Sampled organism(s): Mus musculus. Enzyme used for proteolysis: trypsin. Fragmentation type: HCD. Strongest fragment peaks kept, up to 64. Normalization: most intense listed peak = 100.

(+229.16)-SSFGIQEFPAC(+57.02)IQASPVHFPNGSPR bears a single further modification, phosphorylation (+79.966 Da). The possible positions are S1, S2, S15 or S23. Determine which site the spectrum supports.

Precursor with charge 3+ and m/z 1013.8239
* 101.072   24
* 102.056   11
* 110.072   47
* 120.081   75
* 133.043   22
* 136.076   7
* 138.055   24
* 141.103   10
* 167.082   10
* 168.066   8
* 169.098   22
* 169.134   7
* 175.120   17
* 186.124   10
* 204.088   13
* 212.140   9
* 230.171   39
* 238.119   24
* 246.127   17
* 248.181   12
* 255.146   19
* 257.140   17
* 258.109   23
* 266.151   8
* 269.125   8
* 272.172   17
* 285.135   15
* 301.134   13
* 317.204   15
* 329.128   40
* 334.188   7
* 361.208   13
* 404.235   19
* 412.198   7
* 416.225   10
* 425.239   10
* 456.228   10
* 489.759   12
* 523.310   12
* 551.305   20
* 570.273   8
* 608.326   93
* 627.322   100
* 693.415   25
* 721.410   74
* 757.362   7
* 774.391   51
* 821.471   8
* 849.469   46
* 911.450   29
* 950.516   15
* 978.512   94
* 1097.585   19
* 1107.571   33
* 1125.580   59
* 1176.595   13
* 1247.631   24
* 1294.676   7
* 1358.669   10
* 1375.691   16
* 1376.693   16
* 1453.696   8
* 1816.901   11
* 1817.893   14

The position is S15, as in (+229.16)-SSFGIQEFPAC(+57.02)IQAS(+79.97)PVHFPNGSPR. The fragment evidence, y6 at 627.322, y7 at 774.391 and y8 at 911.450, agrees with S15 but not with S23. Checked against b4 at 608.326, b5 at 721.410 and b7 at 978.512: S15 fits, no fit for S2. The ions b4 at 608.326, b5 at 721.410 and b7 at 978.512 fit S15 and not S1.

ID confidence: very high
Peak identities: y6 627.32, b7 978.51, b4 608.33, Imm-F 120.08, b5 721.41, b8 1125.58, y7 774.39, Imm-H 110.07, b6 849.47, int. PAC(+57.02) 329.13, intact tag 230.17, y10 1107.57, y8 911.45, a5 693.42, Imm-Q 101.07, y12-H3PO4 1247.63, int. QE 258.11, Imm-C(cam) 133.04, int. PA 169.10, b3 551.31, b2 404.24, a8 1097.59, y2-NH3 255.15, y1 175.12, y2 272.17, int. HF-CO 257.14, y13-H3PO4 13C 1376.69, y13-H3PO4 1375.69, int. HF 285.14, b1 317.20, a7 950.52, y17-H3PO4 13C 1817.89, y11-H3PO4 1176.60, a3 523.31, Imm-E 102.06, y17-H3PO4 1816.90, y4 416.23, int. PA-CO 141.10, y8++ 456.23, int. PAC(+57.02)IQ 570.27, int. PNG 269.13, a6 821.47, b11 1453.70, y7-NH3 757.36, int. PVH 334.19